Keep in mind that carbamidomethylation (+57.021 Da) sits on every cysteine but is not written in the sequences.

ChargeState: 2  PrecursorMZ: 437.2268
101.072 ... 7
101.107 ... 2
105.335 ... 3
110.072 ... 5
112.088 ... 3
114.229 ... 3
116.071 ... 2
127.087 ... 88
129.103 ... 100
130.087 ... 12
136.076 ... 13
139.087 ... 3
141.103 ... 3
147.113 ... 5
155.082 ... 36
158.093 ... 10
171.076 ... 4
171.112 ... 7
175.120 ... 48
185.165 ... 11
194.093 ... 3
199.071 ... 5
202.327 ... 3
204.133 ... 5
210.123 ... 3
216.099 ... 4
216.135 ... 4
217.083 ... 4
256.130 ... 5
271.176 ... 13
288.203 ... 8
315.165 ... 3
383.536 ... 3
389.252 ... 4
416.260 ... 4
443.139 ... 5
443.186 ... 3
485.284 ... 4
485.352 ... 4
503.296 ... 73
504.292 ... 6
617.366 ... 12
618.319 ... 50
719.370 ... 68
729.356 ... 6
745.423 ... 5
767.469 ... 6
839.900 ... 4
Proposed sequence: GPTDSQIR
Confidence: secure, 99%
Mods: none
Elemental formula: C35H60N12O14
Residues the ladder does not order: G1-P2
Ion assignments: imm(Q) 101.072; imm(R-NH3) 112.088; a2 127.087; b2 155.082; y1-NH3 158.093; y1 175.120; internal TD-H2O 199.071; internal SQ 216.099; internal TD 217.083; b3 256.130; y2-NH3 271.176; y2 288.203; y3 416.260; y4-H2O 485.284; y4 503.296; y5 618.319; y6 719.370

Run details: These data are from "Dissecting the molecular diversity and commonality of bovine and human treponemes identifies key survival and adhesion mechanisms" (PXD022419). Recorded for this sample: material: cell pellet. Digestion protease: trypsin. Acquisition instrument: Q Exactive.